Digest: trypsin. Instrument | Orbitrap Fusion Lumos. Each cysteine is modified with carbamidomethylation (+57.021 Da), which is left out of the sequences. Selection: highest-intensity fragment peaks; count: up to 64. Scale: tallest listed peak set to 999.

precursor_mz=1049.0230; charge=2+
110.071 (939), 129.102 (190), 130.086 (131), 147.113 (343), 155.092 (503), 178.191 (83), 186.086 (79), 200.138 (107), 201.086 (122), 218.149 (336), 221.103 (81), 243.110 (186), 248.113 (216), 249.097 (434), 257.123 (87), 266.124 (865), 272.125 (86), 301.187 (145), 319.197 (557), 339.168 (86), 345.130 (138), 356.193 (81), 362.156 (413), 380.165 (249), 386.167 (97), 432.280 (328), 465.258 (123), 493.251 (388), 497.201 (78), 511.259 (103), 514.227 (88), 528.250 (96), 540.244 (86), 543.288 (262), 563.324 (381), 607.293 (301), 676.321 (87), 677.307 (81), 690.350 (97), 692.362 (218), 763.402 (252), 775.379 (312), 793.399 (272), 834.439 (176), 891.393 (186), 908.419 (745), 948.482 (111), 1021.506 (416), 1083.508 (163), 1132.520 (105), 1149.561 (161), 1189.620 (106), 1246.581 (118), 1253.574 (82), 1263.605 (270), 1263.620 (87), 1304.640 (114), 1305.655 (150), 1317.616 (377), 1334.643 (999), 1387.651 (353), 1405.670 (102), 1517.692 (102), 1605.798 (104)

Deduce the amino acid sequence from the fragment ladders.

The precursor has m/z 1049.0230 and charge 2+, which gives a neutral mass of 2096.031 Da.

From the C-terminus, the y series, with water plus one proton (19.018) as its origin:
y1 147.113: +128.095 = K
y2 218.149: +71.036 = A
y3 319.197: +101.048 = T
y4 432.280: +113.083 = L/I
y5 563.324: +131.044 = M
y6 692.362: +129.038 = E
y7 763.402: +71.040 = A
y8 834.439: +71.037 = A
y9 948.482: +114.043 = N
y11 1189.620: +241.138 = tentatively L/I + Q, order unknown
y12 1304.640: +115.020 = D
Final y -> MH+: 792.40 = residues left unassigned

b ladder (N-terminus first), start = proton (1.007):
b2 266.124: +265.117 = tentatively H + Q, order unknown
b3 380.165: +114.041 = N
b4 493.251: +113.086 = L/I
b5 607.293: +114.042 = N
b7 793.399: +186.106 = tentatively S + V, order unknown
b8 908.419: +115.020 = D
b9 1021.506: +113.087 = L/I
b10 1149.561: +128.055 = Q
b11 1263.605: +114.044 = N
b12 1334.643: +71.038 = A
b13 1405.670: +71.027 = A

That gives {265.117}NLN{186.106}DLQNAAEMLTAK; these steps do not settle the rest. Any L could be I.

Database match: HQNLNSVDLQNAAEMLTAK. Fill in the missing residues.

Gap 265.117 -> HQ (265.117)
Gap 186.106 -> SV (186.100)
Its calculated mass is 2096.032 Da, and the precursor gives 2096.031.

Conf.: firm, 99%
Peak identities: 110.071 [imm(H)], 129.102 [y1-H2O], 130.086 [y1-NH3], 147.113 [y1], 186.086 [int NA], 200.138 [y2-H2O], 201.086 [int AE], 218.149 [y2], 243.110 [int QN], 248.113 [b2-H2O], 249.097 [b2-NH3], 257.123 [int NAA], 266.124 [b2], 272.125 [int AAE], 301.187 [y3-H2O], 319.197 [y3], 356.193 [int QNL], 362.156 [b3-H2O], 380.165 [b3], 386.167 [int NAAE], 432.280 [y4], 465.258 [a4], 493.251 [b4], 511.259 [b9(2+)], 563.324 [y5], 607.293 [b5], 676.321 [b6-H2O], 677.307 [b6-NH3], 692.362 [y6], 763.402 [y7], 775.379 [b7-H2O], 793.399 [b7], 834.439 [y8], 891.393 [b8-NH3], 908.419 [b8], 948.482 [y9], 1021.506 [b9], 1149.561 [b10], 1189.620 [y11], 1246.581 [b11-NH3], 1263.605 [b11], 1304.640 [y12], 1317.616 [b12-NH3], 1334.643 [b12], 1405.670 [b13], 1517.692 [b14-NH3]